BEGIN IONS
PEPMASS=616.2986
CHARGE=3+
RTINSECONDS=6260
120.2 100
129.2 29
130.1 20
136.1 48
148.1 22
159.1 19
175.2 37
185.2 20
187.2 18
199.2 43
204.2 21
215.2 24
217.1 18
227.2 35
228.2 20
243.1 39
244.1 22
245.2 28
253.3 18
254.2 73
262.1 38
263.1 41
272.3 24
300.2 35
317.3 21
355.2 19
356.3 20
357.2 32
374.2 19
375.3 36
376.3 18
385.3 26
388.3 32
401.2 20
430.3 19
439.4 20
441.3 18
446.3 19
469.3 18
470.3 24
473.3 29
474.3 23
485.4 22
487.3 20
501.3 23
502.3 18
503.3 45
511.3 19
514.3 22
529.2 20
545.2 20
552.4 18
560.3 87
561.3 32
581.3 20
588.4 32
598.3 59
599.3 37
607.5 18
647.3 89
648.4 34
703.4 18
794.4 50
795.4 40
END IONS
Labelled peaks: {"120.2": "imm(F)", "159.1": "b2", "175.2": "y1", "262.1": "y2", "375.3": "y3", "385.3": "b4", "446.3": "y4", "503.3": "y5", "514.3": "b5", "560.3": "y6", "561.3": "y6 isotope", "647.3": "y7", "648.4": "y7 isotope", "794.4": "y8"}
Proposed peptide: GTIIEMFNM(ox)FSGGALSR
Posterior probability: 55%
Next best: GTIIEM(ox)FNMFSGGALSR [45%]
Too few site-determining ions to place the modification firmly.

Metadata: The sample under study is from Salmonella phage SPN3US. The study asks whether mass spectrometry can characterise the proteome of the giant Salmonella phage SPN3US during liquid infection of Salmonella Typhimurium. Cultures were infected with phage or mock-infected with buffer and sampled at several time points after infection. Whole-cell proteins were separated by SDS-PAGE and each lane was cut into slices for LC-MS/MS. Recorded for this sample: material: cells; medium: M9CA medium with glucose. The proteins were cleaved with trypsin. The mass spectrometer was Orbitrap Fusion Lumos. Fragments were measured at unit resolution, so match them within 0.5 m/z.